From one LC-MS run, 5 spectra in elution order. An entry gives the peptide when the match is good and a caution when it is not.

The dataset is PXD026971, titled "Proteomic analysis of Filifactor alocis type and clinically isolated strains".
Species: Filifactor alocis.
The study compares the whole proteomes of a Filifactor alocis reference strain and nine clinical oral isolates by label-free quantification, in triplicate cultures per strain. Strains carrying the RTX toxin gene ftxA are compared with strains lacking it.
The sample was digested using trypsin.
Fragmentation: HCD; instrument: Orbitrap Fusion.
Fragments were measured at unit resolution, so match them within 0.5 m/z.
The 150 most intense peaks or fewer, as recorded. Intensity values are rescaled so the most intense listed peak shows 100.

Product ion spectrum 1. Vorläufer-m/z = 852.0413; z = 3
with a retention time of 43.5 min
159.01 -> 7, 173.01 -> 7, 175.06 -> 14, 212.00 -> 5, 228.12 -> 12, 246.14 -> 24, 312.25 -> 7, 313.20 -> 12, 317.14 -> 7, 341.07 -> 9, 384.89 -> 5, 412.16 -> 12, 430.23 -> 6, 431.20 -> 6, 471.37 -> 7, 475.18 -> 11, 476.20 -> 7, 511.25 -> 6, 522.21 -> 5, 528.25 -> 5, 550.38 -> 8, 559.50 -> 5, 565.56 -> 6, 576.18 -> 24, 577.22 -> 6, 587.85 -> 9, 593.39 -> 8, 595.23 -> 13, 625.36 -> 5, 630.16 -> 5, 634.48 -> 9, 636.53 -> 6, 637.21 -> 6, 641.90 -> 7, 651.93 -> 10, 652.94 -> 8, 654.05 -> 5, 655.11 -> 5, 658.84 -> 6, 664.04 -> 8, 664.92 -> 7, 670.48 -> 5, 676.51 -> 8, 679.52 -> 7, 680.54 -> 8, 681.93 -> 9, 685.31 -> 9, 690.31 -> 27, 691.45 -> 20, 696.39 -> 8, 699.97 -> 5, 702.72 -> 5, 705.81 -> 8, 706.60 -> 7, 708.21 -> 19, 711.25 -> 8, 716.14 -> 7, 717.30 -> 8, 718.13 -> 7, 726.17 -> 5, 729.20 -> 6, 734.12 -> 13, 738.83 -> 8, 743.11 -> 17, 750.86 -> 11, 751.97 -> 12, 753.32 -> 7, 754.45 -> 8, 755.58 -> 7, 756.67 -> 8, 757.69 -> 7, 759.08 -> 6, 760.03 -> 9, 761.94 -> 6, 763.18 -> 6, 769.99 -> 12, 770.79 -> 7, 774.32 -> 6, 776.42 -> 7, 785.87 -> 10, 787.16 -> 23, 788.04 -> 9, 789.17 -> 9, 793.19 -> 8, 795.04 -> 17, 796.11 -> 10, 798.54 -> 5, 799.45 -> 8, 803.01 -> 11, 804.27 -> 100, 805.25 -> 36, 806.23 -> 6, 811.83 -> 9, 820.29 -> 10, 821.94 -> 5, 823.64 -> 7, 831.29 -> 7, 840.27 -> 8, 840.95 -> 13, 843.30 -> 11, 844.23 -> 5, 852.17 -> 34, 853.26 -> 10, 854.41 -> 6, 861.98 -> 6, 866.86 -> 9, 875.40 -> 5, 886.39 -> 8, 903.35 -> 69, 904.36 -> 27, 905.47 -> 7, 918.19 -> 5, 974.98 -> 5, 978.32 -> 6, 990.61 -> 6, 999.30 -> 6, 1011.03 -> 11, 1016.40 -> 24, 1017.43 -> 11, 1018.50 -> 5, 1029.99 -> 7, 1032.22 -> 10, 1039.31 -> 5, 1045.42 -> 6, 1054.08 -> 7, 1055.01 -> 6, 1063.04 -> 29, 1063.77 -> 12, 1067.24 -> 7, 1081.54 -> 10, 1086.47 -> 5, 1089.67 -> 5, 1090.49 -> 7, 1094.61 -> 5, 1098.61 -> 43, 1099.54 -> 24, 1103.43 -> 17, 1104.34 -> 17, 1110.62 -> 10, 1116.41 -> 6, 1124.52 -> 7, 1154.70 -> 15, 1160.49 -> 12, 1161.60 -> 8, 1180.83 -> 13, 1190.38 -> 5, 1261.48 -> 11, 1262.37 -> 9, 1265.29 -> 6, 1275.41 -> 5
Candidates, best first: not identified
Neutral mass: 2553.102 Da

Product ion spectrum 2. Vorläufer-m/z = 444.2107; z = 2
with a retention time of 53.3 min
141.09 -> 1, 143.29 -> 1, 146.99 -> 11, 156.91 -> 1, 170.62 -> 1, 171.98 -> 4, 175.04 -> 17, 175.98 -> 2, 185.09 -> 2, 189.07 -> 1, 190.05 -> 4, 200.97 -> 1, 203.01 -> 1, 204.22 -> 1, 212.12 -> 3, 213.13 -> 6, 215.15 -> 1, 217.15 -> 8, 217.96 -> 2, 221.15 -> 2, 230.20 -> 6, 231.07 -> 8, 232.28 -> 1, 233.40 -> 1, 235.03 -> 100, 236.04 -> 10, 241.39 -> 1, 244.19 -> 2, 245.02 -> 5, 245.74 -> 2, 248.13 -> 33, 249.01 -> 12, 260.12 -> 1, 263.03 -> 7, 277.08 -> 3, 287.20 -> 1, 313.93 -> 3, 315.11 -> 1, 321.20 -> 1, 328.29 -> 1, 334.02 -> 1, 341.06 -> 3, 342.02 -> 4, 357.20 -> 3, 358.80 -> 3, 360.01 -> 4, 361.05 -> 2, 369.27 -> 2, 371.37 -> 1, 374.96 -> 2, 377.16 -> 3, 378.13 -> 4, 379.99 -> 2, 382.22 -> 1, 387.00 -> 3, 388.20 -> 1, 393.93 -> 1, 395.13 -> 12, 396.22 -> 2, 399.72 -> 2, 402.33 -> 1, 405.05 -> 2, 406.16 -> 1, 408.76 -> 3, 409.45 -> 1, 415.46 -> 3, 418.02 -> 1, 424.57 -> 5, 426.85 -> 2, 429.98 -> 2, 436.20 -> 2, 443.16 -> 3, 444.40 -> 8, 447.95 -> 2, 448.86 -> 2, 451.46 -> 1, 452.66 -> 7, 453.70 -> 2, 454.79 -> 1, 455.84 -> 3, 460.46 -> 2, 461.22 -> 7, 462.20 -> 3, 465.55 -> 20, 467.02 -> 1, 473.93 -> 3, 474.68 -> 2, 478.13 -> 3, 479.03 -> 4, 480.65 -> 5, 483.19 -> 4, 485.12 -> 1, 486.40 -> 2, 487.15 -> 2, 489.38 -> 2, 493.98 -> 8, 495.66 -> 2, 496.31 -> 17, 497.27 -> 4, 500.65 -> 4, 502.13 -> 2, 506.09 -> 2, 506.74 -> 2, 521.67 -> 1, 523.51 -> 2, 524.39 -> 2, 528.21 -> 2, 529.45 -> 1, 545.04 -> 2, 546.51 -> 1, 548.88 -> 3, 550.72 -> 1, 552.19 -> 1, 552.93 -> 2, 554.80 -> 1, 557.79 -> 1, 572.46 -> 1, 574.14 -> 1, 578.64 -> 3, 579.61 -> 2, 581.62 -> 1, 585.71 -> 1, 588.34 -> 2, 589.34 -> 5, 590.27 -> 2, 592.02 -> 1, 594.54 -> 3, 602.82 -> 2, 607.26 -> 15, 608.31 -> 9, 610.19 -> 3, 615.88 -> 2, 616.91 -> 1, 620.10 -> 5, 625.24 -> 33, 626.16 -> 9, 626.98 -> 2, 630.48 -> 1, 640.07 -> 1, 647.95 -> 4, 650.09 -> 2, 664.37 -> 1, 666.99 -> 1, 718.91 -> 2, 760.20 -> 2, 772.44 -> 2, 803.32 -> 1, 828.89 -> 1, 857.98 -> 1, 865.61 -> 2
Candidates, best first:
#1 DFETFTK - 95%
Molecular formula: C41H58N8O14
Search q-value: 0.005
Neutral mass: 886.407 Da
Labelled peaks: 235.03 -> a2 | 625.24 -> y5 | 248.13 -> y2 | 496.31 -> y4 | 607.26 -> y5-H2O | 395.13 -> y3 | 146.99 -> y1 | 626.16 -> y5+i | 231.07 -> y2-NH3 | 263.03 -> b2 | 245.02 -> b2-H2O | 497.27 -> y4+i | 377.16 -> y3-H2O | 396.22 -> y3+i

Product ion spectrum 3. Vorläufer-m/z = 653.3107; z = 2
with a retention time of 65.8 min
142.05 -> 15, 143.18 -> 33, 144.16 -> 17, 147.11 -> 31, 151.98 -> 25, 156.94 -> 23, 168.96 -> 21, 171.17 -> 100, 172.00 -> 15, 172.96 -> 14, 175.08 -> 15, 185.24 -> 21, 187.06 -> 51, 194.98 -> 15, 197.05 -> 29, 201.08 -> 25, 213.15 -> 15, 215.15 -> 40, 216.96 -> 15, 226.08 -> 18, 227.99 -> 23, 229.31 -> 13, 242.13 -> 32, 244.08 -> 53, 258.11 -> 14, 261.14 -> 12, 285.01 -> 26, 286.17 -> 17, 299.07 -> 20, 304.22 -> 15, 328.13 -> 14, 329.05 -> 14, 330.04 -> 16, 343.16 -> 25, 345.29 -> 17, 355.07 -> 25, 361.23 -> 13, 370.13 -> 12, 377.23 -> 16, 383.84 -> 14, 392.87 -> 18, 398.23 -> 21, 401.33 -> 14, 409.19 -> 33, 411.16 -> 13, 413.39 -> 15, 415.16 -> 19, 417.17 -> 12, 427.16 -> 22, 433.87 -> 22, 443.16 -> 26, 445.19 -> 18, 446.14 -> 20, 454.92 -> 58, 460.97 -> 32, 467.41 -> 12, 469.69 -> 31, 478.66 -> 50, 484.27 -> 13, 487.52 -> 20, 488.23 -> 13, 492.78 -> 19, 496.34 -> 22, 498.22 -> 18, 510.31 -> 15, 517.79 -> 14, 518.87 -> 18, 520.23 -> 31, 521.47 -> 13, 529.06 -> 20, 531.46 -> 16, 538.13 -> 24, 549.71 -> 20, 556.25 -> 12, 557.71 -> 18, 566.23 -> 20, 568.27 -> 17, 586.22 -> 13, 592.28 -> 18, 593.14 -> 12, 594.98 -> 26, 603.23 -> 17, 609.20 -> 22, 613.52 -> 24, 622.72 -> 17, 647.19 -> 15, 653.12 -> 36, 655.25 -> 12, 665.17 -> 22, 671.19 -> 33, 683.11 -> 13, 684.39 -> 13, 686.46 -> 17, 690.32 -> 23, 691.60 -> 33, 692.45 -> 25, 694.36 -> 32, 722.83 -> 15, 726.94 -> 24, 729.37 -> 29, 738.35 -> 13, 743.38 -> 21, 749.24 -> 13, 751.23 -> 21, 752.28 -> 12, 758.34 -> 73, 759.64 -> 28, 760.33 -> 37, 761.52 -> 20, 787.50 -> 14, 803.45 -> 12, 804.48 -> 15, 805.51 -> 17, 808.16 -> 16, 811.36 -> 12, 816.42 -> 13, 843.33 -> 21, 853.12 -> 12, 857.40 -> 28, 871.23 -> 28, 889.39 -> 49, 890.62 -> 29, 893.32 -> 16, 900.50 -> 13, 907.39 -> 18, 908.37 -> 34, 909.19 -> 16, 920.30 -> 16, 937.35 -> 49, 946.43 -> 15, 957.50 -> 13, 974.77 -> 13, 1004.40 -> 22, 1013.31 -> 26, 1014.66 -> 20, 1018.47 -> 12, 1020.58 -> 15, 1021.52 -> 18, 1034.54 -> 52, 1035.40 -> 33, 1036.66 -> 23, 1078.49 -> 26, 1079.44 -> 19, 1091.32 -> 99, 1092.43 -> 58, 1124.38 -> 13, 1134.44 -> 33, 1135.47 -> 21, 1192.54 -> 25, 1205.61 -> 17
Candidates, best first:
#1 LTSDMSYVSFR - 90%
Molecular formula: C57H88N14O19S
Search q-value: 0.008
Neutral mass: 1304.607 Da
Labelled peaks: 1091.32 -> y9 | 758.34 -> y6 | 1092.43 -> y9+i | 187.06 -> a2 | 889.39 -> y7 | 215.15 -> b2 | 409.19 -> y3 | 671.19 -> y5 | 197.05 -> b2-H2O | 1192.54 -> y10 | 1004.40 -> y8 | 175.08 -> y1 | 417.17 -> b4

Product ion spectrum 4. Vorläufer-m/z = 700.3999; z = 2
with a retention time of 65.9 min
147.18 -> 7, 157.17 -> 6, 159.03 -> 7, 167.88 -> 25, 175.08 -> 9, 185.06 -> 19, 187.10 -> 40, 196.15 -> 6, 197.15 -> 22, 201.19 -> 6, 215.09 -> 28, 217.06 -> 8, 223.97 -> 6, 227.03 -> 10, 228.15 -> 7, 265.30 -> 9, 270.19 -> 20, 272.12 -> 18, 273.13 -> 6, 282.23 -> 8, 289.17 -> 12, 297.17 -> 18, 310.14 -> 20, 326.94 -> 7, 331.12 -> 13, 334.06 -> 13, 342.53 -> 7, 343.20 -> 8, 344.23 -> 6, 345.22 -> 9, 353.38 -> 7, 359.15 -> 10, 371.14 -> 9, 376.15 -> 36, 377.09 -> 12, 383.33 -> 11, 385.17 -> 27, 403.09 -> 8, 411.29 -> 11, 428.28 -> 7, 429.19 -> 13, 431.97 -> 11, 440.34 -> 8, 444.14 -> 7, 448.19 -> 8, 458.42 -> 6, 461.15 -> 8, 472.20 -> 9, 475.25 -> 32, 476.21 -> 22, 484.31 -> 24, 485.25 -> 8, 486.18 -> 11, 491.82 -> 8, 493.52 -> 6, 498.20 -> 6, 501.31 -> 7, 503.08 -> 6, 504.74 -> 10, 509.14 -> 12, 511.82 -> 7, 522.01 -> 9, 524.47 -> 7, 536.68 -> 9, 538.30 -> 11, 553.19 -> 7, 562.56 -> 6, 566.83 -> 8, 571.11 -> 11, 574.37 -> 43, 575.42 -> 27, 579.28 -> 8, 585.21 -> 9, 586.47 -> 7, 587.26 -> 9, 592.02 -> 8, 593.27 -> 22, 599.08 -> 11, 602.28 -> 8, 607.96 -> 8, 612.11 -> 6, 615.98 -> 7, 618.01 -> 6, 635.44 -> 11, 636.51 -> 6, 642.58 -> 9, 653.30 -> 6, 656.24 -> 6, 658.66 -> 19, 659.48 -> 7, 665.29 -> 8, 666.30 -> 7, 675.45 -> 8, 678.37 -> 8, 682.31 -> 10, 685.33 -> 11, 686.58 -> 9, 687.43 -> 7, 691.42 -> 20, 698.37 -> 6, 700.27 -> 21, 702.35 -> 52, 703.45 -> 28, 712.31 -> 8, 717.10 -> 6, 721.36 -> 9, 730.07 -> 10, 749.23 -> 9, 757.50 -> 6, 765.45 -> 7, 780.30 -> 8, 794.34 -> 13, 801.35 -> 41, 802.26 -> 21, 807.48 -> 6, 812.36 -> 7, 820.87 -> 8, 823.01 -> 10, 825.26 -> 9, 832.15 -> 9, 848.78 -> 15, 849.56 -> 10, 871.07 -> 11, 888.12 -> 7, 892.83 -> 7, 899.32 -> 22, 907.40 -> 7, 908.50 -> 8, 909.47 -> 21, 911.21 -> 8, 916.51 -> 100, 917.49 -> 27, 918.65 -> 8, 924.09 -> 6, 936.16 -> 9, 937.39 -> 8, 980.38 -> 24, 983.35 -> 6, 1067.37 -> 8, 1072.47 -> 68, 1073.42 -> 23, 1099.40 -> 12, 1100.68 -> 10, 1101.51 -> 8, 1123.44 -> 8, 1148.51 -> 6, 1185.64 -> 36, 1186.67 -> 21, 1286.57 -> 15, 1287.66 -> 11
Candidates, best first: none found
Neutral mass: 1398.785 Da

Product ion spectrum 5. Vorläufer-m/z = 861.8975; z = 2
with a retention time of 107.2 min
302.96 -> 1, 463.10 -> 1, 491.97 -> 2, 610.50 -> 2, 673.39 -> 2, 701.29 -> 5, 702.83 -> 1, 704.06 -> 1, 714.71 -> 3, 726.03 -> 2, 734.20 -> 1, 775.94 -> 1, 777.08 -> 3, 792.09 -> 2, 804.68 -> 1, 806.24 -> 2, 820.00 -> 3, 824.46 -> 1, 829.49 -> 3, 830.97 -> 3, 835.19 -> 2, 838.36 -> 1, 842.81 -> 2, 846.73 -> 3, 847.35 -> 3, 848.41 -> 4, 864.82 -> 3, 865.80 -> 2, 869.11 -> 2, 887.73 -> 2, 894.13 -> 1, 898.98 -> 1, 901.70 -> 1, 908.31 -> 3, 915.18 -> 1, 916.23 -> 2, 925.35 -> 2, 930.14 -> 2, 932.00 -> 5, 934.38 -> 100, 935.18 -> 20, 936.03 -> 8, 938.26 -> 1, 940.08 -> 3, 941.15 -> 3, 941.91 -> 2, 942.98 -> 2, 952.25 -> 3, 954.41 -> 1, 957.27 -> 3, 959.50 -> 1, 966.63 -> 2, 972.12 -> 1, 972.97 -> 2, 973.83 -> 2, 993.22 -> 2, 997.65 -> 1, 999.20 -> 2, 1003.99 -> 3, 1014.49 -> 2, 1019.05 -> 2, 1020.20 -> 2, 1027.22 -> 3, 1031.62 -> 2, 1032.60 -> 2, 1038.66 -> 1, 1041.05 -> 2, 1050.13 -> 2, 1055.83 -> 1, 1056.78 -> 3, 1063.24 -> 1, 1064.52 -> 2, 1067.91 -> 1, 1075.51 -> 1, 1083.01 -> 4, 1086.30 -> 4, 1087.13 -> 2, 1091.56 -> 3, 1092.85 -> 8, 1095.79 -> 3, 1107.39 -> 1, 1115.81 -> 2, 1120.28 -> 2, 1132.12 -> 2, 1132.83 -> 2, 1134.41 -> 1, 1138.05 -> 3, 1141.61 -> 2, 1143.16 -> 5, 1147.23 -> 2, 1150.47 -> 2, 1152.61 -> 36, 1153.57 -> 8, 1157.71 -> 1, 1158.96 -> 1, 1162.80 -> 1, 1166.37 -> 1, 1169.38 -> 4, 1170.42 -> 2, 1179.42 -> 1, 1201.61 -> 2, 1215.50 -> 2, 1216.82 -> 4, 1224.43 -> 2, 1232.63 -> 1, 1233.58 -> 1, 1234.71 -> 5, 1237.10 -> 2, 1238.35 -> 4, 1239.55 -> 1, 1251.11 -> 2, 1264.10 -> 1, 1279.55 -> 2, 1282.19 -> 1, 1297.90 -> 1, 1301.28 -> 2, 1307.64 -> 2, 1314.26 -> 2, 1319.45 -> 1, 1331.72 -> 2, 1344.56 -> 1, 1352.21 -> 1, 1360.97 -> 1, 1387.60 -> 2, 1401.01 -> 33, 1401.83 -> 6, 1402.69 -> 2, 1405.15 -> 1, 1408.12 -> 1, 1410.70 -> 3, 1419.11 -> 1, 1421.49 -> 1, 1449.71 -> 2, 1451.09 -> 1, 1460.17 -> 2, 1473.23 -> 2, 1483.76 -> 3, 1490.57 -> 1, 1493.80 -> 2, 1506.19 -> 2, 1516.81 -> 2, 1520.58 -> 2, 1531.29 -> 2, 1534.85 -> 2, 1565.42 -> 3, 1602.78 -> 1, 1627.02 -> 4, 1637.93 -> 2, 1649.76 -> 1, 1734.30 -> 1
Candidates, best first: no peptide assigned
Neutral mass: 1721.780 Da